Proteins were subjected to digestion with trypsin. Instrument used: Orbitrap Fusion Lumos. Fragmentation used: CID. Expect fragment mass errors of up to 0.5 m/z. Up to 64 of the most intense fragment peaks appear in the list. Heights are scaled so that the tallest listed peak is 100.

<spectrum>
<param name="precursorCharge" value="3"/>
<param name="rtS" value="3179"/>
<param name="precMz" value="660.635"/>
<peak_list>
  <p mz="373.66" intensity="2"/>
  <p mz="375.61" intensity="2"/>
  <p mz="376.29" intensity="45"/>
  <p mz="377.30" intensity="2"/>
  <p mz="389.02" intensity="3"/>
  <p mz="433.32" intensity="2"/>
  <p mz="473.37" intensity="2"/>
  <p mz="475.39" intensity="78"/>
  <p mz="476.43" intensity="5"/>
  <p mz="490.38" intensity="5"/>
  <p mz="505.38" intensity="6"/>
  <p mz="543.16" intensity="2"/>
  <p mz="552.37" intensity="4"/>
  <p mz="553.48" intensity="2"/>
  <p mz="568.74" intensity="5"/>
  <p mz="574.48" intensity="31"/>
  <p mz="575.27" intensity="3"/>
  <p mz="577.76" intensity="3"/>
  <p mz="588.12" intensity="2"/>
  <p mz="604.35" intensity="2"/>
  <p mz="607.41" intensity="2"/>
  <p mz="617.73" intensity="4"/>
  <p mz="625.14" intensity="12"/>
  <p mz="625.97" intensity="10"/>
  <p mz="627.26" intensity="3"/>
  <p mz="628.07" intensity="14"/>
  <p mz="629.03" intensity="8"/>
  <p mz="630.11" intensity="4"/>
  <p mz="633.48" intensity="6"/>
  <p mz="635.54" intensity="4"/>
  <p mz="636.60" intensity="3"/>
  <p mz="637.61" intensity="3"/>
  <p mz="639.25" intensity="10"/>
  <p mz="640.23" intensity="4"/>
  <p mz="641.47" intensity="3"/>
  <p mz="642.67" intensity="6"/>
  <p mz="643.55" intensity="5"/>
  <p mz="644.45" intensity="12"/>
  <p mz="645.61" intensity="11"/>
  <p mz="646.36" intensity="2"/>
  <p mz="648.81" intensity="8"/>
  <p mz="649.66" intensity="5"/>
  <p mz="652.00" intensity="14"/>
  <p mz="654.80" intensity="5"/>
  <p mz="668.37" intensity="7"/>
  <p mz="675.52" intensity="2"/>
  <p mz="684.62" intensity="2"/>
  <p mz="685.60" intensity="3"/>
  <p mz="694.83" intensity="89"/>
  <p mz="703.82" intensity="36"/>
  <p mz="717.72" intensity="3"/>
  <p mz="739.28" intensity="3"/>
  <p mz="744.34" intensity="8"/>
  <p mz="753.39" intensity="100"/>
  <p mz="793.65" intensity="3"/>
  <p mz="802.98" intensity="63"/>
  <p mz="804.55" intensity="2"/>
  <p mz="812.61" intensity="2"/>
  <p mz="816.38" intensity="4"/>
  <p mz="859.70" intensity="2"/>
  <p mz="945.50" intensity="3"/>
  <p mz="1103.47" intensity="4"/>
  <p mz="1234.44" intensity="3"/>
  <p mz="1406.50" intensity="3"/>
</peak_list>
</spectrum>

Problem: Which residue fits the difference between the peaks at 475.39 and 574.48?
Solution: For a gap of 99.09, the match is valine (V), with residue mass 99.07.

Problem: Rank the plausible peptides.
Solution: [Acetyl]-SDQDHSM[Oxidation]DEMTAVVK[TMT6plex]
Chance of being right: 0.95
Other possibilities: [Acetyl]-SDQDHSMDEM[Oxidation]TAVVK[TMT6plex] (0.05)
Too few site-determining ions to place the modification firmly.

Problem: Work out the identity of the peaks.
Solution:
y1: 376.29
y2: 475.39
y3: 574.48
y12 2+: 804.55
b5: 625.14
b9: 1103.47
b10: 1234.44
b11 2+: 668.37
b12: 1406.50
b12 2+: 703.82
b13 2+: 753.39
b14 2+: 802.98
b12-H2O 2+: 694.83
y1 isotope: 377.30
y2 isotope: 476.43

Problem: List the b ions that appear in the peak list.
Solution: b5, b9, b10, b11, b12, b13 and b14.